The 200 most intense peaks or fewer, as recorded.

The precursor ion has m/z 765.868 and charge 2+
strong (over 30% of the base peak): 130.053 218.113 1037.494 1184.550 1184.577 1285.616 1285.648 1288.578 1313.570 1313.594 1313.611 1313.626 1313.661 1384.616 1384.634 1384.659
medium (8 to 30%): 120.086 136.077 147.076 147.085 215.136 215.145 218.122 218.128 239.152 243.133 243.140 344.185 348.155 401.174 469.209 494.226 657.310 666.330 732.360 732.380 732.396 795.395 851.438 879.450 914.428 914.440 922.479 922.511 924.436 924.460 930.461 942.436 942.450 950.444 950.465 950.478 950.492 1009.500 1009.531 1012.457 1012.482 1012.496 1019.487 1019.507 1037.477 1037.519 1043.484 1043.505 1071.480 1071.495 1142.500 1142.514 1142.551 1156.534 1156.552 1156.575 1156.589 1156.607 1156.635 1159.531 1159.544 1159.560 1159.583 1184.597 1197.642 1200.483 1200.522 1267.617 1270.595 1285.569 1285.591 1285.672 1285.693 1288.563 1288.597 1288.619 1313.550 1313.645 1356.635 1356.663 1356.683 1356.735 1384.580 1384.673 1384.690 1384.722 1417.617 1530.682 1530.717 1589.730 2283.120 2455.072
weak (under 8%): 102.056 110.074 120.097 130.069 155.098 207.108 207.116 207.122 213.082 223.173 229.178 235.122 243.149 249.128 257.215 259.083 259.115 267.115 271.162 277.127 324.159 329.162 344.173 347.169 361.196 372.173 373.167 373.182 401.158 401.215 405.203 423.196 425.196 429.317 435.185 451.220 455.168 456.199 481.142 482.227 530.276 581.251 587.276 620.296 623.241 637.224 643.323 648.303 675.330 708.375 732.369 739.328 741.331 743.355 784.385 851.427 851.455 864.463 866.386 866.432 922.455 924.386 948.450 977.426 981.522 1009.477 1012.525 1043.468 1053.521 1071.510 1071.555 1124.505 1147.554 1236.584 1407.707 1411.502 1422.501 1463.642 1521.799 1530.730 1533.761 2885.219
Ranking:
* LEEFGRFASFEAQ	firm, 99%
Modifications: none | Formula: C70H99N17O22 | Calculated mass: 1529.7151 Da | Bonds covered: 11 of 12 | From protein: HLA class II histocompatibility antigen, DR alpha chain (HLA-DRA, P01903) | Protein positions: 70-82 | Protein's organism: Homo sapiens
Matched peaks:
102.056  immonium E
147.076  y1+
215.136  a2+
218.113  y2+
243.133  b2+
344.185  a3+
348.155  internal FEA
361.196  internal FGR
372.173  b3+
435.185  internal ASFE
494.226  y4+
581.251  y5+
648.303  b11-H2O++
657.310  b11++
732.360  b6+
851.438  a7+
879.450  b7+
922.479  a8+
950.478  b8+
1012.482  y9+
1019.487  b9-H2O+
1037.494  b9+
1142.514  y10-NH3+
1156.575  a10+
1159.560  y10+
1184.577  b10+
1270.595  y11-H2O+
1285.616  a11+
1288.597  y11+
1313.611  b11+
1356.663  a12+
1384.659  b12+
1417.617  y12+
1530.717  prec+

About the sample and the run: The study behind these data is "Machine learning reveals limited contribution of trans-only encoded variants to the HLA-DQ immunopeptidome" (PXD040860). The sample was sourced from Homo sapiens. Recorded for this sample: run type: fraction series; strain: IHW09072; material: HLA-homozygous B lymphoblastoid cells; medium: RPMI with 15% fetal bovine serum and sodium pyruvate; extract: HLA-DQ-bound peptides (SPVL3 antibody affinity eluate); fraction: RP-HPLC fraction 23. Peptides analyzed as is, no protease digest. Spectra were acquired on TripleTOF 5600.